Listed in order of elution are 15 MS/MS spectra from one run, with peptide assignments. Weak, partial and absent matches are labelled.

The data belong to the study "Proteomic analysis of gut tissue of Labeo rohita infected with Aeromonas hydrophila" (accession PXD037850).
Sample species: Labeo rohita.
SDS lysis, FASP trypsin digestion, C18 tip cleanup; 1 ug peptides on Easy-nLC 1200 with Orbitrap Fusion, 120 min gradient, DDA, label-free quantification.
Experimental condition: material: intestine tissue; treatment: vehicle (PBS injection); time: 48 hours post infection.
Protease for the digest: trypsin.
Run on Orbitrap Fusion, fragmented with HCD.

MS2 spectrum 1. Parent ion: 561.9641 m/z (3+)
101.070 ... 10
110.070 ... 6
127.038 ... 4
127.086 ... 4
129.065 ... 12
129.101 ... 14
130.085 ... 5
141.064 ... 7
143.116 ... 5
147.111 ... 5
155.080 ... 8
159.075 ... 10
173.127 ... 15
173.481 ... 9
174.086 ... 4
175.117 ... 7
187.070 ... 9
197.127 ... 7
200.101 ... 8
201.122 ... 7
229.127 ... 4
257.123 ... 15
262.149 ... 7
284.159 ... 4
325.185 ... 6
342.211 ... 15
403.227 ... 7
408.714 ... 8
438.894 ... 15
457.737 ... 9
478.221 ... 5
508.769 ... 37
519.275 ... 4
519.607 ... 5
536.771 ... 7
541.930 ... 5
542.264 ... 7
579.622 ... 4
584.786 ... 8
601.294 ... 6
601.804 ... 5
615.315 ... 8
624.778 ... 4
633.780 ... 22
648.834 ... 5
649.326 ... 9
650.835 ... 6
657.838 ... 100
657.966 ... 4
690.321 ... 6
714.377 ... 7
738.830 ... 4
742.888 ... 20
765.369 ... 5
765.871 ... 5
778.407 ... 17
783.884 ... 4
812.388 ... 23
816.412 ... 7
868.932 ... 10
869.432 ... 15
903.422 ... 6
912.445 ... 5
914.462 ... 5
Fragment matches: 101.070 is a2, 129.065 is b2, 129.101 is y1-18, 130.085 is y1-17, 147.111 is y1, 200.101 is b3, 201.122 is y2-17, 229.127 is a4, 257.123 is b4, 284.159 is GLP(+15.99) internal, 403.227 is y4, 519.275 is y16^3, 519.607 is y16^3 M+1, 648.834 is y13-18^2, 649.326 is y13-17^2, 657.838 is y13^2, 714.377 is y14^2, 742.888 is y15^2, 778.407 is y16^2, 903.422 is y9
Top hit: GAAGLP(+15.99)GLKGDRGDQGAK
Conf.: very low

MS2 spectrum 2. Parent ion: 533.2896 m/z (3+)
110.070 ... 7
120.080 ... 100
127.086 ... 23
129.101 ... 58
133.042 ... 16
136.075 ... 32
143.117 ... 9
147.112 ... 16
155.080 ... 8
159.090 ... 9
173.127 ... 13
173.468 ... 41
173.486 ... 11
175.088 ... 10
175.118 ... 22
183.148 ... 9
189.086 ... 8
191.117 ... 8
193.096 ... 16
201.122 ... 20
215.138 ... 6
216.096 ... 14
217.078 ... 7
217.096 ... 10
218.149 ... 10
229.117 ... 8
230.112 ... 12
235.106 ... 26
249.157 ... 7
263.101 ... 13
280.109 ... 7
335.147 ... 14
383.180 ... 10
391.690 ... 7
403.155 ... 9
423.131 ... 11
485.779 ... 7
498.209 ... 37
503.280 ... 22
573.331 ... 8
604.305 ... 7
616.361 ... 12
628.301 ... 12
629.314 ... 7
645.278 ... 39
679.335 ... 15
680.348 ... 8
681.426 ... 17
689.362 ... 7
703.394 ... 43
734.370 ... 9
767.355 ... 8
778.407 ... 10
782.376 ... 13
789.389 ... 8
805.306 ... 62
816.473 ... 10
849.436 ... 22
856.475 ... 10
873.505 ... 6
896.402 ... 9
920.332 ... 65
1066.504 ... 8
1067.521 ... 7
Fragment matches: 129.101 is a1, 147.112 is y1, 191.117 is b3-18^2, 201.122 is y2-17, 218.149 is y2, 383.180 is b7-17^2, 391.690 is b7^2, 485.779 is y10^2, 503.280 is y5, 616.361 is y6, 628.301 is b5, 703.394 is y7, 782.376 is b7, 816.473 is y8, 856.475 is y9-17, 873.505 is y9
Top hit: (+57.02)-VKNDNPGISIGDIAK
Conf.: medium

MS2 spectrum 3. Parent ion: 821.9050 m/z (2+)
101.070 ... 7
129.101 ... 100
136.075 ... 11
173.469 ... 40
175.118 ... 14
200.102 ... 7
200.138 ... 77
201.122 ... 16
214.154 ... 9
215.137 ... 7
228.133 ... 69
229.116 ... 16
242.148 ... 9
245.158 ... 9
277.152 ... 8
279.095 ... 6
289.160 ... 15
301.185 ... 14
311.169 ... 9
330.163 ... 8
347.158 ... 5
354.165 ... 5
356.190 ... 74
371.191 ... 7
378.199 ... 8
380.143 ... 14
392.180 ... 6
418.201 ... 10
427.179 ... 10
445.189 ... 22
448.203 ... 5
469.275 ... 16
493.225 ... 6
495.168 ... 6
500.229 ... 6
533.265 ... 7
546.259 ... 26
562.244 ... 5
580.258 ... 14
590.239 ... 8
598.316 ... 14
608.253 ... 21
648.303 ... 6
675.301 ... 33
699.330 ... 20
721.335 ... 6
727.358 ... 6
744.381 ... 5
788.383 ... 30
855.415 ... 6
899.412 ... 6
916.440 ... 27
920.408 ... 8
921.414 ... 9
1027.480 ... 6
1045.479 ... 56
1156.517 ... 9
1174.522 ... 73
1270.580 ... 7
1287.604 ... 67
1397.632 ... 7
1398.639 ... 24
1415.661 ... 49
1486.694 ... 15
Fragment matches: 101.070 is immonium Q, 129.101 is a1, 175.118 is y1, 200.102 is AQ internal, 200.138 is a2, 214.154 is QL-28 internal, 228.133 is b2, 242.148 is QL internal, 289.160 is y2, 356.190 is b3, 371.191 is QLE internal, 418.201 is y3, 469.275 is b4, 500.229 is QLEE internal, 546.259 is y4, 598.316 is b5, 675.301 is y5, 699.330 is y11-18^2, 727.358 is b6, 788.383 is y6, 855.415 is b7, 899.412 is y7-17, 916.440 is y7, 1027.480 is y8-18, 1045.479 is y8, 1156.517 is y9-18, 1174.522 is y9, 1270.580 is y10-17, 1287.604 is y10, 1398.639 is y11-17, 1415.661 is y11, 1486.694 is y12
Top hit: (+57.02)-VAQLEEQLEQENR
Conf.: fairly high
Formula: C67H111N21O27; Theoretical neutral mass: 1641.7958 Da; Error: -0.2 ppm; Cleavages seen: 12 of 12; From protein: Myosin-11-like isoform X1 (ROHU_015601, A0A498NNZ3); Order not shown by the fragments: none

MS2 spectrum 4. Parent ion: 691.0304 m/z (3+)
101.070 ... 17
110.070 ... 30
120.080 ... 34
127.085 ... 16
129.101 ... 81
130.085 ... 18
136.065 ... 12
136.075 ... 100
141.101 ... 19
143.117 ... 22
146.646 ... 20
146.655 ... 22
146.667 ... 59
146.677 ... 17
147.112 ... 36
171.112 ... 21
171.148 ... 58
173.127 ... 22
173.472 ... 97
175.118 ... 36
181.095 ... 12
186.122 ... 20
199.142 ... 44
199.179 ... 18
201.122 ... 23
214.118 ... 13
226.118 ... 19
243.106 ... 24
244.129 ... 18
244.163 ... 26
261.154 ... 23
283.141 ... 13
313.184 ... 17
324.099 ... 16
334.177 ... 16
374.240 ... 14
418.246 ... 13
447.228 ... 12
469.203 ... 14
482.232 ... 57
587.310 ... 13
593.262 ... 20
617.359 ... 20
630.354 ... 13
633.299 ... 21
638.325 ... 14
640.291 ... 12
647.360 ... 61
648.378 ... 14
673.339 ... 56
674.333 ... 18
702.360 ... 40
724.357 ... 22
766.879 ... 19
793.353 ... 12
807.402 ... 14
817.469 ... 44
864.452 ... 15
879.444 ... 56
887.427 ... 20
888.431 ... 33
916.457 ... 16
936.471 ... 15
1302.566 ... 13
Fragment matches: 101.070 is immonium Q, 129.101 is y1-18, 130.085 is y1-17, 147.112 is y1, 171.148 is a2, 199.142 is b2, 244.129 is y2-17, 261.154 is y2, 313.184 is b3, 374.240 is y3, 469.203 is NPQE internal, 617.359 is y5, 702.360 is y13^2, 724.357 is b7, 766.879 is y14^2, 817.469 is y7, 879.444 is y16^2, 936.471 is y17^2
Top hit: VVNPQEGDVDSISIDKLNK picked at isotope +1
Conf.: high
Formula: C88H148N24O33; Theoretical neutral mass: 2069.0641 Da; Cleavages seen: 10 of 18; From protein: Catechol O-methyltransferase domain-containing protein 1 (H4Q32_016261, A0ABQ8M7R9); Order not shown by the fragments: P4-Q5, D8-I12, S13-I14, D15-K16

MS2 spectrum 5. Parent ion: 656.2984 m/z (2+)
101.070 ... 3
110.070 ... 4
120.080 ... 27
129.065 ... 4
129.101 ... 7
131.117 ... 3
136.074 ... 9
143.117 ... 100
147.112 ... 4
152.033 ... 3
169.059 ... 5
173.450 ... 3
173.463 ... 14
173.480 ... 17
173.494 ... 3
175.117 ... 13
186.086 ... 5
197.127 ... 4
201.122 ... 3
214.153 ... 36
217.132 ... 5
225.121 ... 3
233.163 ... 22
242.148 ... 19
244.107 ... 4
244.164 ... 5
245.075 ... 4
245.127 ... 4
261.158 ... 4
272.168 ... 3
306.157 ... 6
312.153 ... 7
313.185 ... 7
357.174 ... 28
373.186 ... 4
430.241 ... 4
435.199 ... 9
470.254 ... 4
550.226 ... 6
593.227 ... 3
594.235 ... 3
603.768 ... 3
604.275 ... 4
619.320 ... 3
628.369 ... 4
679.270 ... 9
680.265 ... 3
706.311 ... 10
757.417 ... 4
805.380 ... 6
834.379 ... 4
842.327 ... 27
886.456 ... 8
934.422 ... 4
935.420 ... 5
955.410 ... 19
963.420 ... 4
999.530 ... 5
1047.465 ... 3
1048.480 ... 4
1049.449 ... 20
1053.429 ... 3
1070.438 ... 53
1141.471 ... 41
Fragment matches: 136.074 is immonium Y, 143.117 is a1, 175.117 is y1, 214.153 is a2, 242.148 is b2, 245.075 is ED internal, 306.157 is y2, 357.174 is b3, 435.199 is y3, 470.254 is b4, 550.226 is y4, 679.270 is y5, 842.327 is y6, 955.410 is y7, 1070.438 is y8, 1141.471 is y9
Top hit: (+57.02)-IADLYEDEMR
Conf.: medium

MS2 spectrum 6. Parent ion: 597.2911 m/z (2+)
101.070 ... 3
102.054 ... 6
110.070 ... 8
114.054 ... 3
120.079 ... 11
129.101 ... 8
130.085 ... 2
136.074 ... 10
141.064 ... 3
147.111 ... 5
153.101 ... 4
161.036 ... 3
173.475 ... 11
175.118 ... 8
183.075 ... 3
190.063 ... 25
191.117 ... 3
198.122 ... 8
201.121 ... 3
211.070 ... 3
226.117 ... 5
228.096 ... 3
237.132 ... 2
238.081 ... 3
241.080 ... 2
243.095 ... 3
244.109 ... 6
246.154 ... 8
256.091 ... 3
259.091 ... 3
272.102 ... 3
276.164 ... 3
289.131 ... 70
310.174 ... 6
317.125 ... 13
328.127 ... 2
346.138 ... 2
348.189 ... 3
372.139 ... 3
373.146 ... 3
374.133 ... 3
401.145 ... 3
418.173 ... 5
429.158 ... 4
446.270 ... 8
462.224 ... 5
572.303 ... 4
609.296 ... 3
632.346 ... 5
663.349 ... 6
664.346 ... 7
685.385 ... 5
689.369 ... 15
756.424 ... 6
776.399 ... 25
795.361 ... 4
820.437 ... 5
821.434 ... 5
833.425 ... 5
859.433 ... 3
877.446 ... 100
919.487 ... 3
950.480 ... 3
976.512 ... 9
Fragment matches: 175.118 is y1, 190.063 is a1, 201.121 is VT internal, 276.164 is y2, 289.131 is a2, 317.125 is b2, 418.173 is b3, 446.270 is y4, 632.346 is y5, 689.369 is y6, 776.399 is y7, 859.433 is y8-18, 877.446 is y8, 976.512 is y9
Top hit: (+57.02)-C(+57.02)VTSGWGLTR
Conf.: medium

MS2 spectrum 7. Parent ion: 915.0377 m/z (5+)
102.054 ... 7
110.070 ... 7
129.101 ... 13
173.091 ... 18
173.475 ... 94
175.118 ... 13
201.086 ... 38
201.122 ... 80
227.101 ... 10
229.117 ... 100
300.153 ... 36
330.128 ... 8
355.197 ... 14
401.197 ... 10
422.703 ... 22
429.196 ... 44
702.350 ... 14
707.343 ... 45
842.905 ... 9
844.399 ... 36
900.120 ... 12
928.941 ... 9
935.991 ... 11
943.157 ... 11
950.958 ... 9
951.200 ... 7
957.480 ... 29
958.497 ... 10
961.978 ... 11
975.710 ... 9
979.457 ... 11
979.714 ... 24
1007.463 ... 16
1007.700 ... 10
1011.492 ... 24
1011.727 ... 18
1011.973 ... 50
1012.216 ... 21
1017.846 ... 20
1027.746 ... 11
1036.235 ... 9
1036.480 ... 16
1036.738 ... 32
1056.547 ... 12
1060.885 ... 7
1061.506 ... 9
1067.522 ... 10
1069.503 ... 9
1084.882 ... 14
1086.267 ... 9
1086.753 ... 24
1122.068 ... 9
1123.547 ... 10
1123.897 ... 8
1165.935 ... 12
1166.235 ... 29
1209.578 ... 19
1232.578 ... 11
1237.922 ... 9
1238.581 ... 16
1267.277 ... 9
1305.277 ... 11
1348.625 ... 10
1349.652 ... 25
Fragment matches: 102.054 is immonium E, 110.070 is immonium H, 175.118 is y1, 201.122 is a2, 229.117 is b2, 300.153 is b3, 330.128 is EAE internal, 355.197 is PEK internal, 401.197 is a4, 422.703 is y7^2, 429.196 is b4, 707.343 is y6, 844.399 is y7, 935.991 is y16^2, 957.480 is y8, 1017.846 is y26^3, 1056.547 is y9, 1237.922 is y32^3, 1305.277 is y34^3
Top hit: VEAEVEDSSEEDAEPEKPEKTEEITEEKDVLVLHGVNFDR picked at isotope +1
Conf.: fairly high
Formula: C194H305N49O78; Theoretical neutral mass: 4569.1406 Da; Cleavages seen: 12 of 39; From protein: Protein disulfide-isomerase (H4Q32_005533, A0ABQ8N100); Order not shown by the fragments: V1-E2, V5-E6, D7-S8, S9-E14, P15-I24, T25-L31, G35-D39

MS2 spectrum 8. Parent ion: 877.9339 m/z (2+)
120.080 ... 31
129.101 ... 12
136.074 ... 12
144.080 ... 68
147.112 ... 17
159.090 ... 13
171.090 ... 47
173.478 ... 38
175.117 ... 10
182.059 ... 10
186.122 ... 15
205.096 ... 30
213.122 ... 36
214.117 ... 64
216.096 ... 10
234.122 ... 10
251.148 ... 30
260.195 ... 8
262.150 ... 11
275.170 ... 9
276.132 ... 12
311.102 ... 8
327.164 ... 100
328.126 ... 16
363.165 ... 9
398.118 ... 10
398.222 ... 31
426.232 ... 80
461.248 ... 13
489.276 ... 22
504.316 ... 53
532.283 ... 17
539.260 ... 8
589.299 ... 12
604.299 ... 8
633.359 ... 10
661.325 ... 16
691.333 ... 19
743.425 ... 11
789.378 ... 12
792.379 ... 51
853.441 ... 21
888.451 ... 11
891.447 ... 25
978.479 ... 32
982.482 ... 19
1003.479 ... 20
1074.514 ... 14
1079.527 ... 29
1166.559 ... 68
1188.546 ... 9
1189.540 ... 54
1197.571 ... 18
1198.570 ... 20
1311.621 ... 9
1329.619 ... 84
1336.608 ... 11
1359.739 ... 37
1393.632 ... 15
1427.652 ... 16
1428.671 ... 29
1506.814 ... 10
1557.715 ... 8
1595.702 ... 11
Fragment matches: no ion series assigned
Top hit: none found

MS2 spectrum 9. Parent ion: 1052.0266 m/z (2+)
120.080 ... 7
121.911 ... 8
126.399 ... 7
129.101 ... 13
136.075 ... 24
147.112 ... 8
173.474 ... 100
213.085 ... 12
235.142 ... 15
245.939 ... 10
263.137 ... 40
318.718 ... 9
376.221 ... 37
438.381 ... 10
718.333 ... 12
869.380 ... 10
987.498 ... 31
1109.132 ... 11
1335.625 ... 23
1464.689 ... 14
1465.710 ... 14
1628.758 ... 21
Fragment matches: 129.101 is y1-18, 136.075 is immonium Y, 147.112 is y1, 235.142 is a2, 263.137 is b2, 376.221 is b3, 718.333 is y7, 987.498 is y10, 1464.689 is y14
Top hit: VYLVYEGYQGLVDGGDNIK picked at isotope +1
Conf.: fairly high
Formula: C96H144N22O31; Theoretical neutral mass: 2101.0368 Da; Cleavages seen: 6 of 18; Order not shown by the fragments: V1-Y2, V4-Y5, E6-Q9, G10-V12, D13-I18

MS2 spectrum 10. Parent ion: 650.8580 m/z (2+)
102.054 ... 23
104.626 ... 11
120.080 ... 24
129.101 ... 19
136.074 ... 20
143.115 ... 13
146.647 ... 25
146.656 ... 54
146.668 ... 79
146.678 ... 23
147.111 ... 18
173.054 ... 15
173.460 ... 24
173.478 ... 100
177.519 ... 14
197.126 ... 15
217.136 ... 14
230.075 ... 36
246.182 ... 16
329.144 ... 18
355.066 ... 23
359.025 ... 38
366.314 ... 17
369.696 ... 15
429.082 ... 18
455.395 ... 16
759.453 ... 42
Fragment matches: 102.054 is immonium E, 129.101 is y1-18, 147.111 is y1, 173.054 is b1, 230.075 is b2, 246.182 is y2, 329.144 is b3, 759.453 is y7
Top hit: (+43.01)-EGVNVITDALVK
Conf.: fairly high
Formula: C56H97N15O20; Theoretical neutral mass: 1299.7034 Da; Error: -1.5 ppm; Cleavages seen: 6 of 11; Order not shown by the fragments: N4-V5, I6-L10

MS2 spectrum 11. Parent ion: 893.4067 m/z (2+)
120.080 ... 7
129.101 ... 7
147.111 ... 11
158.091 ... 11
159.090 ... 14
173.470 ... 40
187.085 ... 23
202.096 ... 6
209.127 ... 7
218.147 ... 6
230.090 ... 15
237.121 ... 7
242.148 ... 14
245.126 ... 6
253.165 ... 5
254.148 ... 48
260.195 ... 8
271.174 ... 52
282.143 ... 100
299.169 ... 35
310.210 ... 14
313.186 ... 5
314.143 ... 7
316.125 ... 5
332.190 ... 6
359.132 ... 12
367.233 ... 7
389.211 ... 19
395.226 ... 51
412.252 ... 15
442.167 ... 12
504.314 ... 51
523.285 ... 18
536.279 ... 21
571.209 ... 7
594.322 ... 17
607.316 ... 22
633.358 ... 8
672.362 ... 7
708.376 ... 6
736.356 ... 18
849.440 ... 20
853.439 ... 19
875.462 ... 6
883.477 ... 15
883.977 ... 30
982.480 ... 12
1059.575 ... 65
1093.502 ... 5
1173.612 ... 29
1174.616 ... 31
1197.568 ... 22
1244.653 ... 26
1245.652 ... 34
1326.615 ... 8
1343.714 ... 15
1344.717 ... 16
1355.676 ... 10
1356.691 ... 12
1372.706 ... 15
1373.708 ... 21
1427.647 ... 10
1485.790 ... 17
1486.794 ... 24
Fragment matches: 120.080 is immonium F, 129.101 is y1-18, 147.111 is y1, 159.090 is immonium W, 202.096 is a1, 230.090 is b1, 260.195 is y2, 359.132 is b2, 442.167 is b3-18, 504.314 is y4, 571.209 is b4-18, 633.358 is y5, 853.439 is y7, 982.480 is y8, 1093.502 is y9-17, 1197.568 is y10, 1326.615 is y11, 1427.647 is y12
Top hit: (+43.01)-WETESQEGYEPFLK
Conf.: fairly high
Formula: C81H112N18O28; Theoretical neutral mass: 1784.7893 Da; Error: +5.3 ppm; Cleavages seen: 10 of 13; From protein: Gastrotropin-like protein (ROHU_003058, A0A498LG54); Order not shown by the fragments: S5-Q6, G8-Y9, P11-F12

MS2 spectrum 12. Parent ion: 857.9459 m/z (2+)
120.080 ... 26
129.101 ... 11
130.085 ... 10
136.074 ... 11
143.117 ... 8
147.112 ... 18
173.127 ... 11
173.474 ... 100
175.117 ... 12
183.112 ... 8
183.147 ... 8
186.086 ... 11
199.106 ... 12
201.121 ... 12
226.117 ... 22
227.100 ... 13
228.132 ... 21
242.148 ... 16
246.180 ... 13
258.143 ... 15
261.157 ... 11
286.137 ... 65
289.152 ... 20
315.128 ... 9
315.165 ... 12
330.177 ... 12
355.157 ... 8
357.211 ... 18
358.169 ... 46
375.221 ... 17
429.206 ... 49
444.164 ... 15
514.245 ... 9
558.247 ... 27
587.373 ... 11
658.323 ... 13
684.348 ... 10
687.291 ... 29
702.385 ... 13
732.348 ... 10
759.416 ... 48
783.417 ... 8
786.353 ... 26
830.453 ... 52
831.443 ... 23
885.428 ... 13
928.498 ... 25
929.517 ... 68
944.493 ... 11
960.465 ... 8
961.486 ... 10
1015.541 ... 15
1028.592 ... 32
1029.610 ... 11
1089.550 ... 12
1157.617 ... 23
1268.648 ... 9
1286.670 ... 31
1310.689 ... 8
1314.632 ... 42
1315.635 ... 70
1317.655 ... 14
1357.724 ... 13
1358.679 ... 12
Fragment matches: 129.101 is y1-18, 130.085 is y1-17, 147.112 is y1, 186.086 is NA internal, 226.117 is b2-18, 228.132 is IN internal, 246.180 is y2, 286.137 is GDL internal, 315.128 is NAE internal, 330.177 is a3, 357.211 is y3-18, 358.169 is b3, 375.221 is y3, 429.206 is b4, 558.247 is b5, 587.373 is y5, 687.291 is b6, 759.416 is y7, 786.353 is b7, 830.453 is y8, 885.428 is b8, 929.517 is y9, 1028.592 is y10, 1157.617 is y11, 1268.648 is y12-18, 1286.670 is y12, 1357.724 is y13
Top hit: (+43.01)-SINAEEVVAGDLVEVK
Conf.: fairly high
Formula: C73H123N19O28; Theoretical neutral mass: 1713.8785 Da; Error: -0.7 ppm; Cleavages seen: 11 of 15; Order not shown by the fragments: S1-N3, G10-D11, L12-V13

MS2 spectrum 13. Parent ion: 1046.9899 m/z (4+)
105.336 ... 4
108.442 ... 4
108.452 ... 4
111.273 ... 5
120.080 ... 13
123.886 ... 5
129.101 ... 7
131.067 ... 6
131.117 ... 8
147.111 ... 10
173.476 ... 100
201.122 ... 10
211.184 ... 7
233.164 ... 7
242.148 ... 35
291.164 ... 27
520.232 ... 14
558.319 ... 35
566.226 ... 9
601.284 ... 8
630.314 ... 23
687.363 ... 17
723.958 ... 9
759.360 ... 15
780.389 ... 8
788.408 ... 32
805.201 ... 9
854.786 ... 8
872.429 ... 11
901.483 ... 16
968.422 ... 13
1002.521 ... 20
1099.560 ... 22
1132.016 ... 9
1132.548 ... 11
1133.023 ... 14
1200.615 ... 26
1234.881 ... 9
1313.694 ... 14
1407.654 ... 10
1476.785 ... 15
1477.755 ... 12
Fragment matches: 120.080 is immonium F, 129.101 is y1-18, 147.111 is y1, 242.148 is b2, 291.164 is y3, 520.232 is b4, 558.319 is y6, 687.363 is y7, 788.408 is y8, 901.483 is y9, 1002.521 is y10
Top hit: LQYDPSTSLDILNN(+0.98)GHSFQVTFADNDDSSTLTEGPISGK
Conf.: low
Other candidates: LQYDPSTSLDILNNGHSFQVTFADN(+0.98)DDSSTLTEGPISGK (very low); LQYDPSTSLDILN(+0.98)NGHSFQVTFADNDDSSTLTEGPISGK (very low)

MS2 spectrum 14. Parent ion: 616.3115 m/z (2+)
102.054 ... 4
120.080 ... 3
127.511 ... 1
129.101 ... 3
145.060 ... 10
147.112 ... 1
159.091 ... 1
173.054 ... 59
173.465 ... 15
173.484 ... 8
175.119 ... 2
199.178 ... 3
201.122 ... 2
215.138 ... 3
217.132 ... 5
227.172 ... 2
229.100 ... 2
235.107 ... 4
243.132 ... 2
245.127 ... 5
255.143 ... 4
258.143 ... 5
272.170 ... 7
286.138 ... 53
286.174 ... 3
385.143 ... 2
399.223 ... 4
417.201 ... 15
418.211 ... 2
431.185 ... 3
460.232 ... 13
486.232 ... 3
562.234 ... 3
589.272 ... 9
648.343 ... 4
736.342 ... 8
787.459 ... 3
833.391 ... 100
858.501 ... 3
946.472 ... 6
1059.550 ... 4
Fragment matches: 102.054 is immonium E, 120.080 is immonium F, 145.060 is a1, 173.054 is b1, 175.119 is y1, 199.178 is LL-28 internal, 217.132 is PF-28 internal, 227.172 is LL internal, 229.100 is MP internal, 245.127 is PF internal, 255.143 is y2-17, 258.143 is a2, 272.170 is y2, 286.138 is b2, 399.223 is b3, 417.201 is y7^2, 460.232 is y4, 562.234 is PFEGM internal, 589.272 is y5, 736.342 is y6, 833.391 is y7, 946.472 is y8, 1059.550 is y9
Top hit: (+43.01)-ELLPFEGMPR
Conf.: fairly high
Formula: C55H86N14O16S; Theoretical neutral mass: 1230.6067 Da; Error: +1.4 ppm; Cleavages seen: 8 of 9; From protein: Amine oxidase (ROHU_015415, A0A498NNS7); Order not shown by the fragments: G7-M8

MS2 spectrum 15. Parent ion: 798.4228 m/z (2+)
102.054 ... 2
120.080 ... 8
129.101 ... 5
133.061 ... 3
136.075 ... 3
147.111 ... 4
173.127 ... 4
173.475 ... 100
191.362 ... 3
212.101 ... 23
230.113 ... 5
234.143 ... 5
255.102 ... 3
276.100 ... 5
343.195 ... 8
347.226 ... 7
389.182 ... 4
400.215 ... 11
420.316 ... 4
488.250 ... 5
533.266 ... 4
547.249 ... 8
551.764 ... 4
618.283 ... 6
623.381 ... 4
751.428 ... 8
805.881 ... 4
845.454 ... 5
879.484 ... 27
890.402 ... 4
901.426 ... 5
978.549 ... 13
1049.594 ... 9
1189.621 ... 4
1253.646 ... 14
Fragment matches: 129.101 is y1-18, 136.075 is immonium Y, 147.111 is y1, 212.101 is b2-18, 230.113 is b2, 234.143 is y2, 276.100 is GM(+15.99)A internal, 343.195 is b3, 347.226 is y3, 389.182 is IGM(+15.99)A internal, 400.215 is b4, 547.249 is b5, 618.283 is b6, 623.381 is y5, 751.428 is y7, 879.484 is y9, 978.549 is y10, 1049.594 is y11, 1253.646 is y13
Top hit: (+43.01)-SVIGM(+15.99)AVGAGAYILSK
Conf.: fairly high
Formula: C70H118N18O22S; Theoretical neutral mass: 1594.8389 Da; Error: -4.9 ppm; Cleavages seen: 11 of 15; Order not shown by the fragments: S1-V2, G8-A9, G10-A11, Y12-I13